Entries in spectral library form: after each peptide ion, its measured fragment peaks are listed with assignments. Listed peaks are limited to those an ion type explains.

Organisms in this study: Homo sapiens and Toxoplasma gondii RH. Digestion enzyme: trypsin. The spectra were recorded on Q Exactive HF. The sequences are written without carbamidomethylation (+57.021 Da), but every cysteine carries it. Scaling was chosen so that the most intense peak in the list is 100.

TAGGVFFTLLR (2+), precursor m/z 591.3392
120.0812	4	immonium F
145.0975	3	a2
173.0923	2	b2
175.1192	3	y1
287.1357	2	b4
295.1460	1	int(FF)
401.2866	1	y3
502.3354	3	y4
533.2696	3	b6
649.4060	17	y5
796.4747	64	y6
895.5468	5	y7
952.5607	7	y8
1009.5882	100	y9
1080.6299	4	y10
Match confidence: 99%